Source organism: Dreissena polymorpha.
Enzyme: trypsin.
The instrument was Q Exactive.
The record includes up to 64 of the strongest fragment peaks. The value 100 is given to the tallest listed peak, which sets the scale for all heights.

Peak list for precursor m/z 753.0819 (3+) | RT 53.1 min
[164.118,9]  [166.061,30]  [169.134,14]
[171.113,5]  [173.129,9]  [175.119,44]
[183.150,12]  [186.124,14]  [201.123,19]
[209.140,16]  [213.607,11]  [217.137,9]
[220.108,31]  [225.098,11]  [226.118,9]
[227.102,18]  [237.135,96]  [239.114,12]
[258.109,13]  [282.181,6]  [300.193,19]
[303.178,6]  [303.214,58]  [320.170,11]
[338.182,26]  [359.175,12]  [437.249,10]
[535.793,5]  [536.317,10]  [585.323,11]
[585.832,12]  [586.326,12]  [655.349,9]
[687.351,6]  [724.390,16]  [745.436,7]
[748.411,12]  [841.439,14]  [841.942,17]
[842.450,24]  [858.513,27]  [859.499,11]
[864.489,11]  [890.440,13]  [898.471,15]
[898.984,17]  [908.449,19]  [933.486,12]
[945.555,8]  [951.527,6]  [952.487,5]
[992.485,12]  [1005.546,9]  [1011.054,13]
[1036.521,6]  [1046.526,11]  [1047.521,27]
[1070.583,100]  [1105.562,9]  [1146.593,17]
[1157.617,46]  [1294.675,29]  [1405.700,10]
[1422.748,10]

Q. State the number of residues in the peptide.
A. Number of residues: 20.

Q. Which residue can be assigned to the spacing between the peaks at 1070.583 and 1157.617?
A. The observed gap, 87.034, agrees with the residue mass of serine (S), 87.032.

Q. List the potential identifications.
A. VHTVVISVQHSPDITVEQLR, probability 0.99

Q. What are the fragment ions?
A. int(TV-CO) = 173.129, y1 = 175.119, int(TV) = 201.123, a2 = 209.140, int(HS) = 225.098, b2 = 237.135, int(HT) = 239.114, int(EQ) = 258.109, int(TVV-H2O) = 282.181, int(TVV) = 300.193, b3-H2O = 320.170, b3 = 338.182, b4 = 437.249, y9^2 = 535.793, b5 = 536.317, b11-H2O^2 = 585.323, b9-H2O = 945.555, y17-H2O^2 = 951.527, y18^2 = 1011.054, y9 = 1070.583, y10 = 1157.617, y11 = 1294.675, y12-NH3 = 1405.700

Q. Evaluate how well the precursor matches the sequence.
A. Theoretical m/z 753.0815; mass error +0.5 ppm.

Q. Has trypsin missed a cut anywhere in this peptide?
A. No site was missed.

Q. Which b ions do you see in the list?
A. b2, b3, b4 and b5.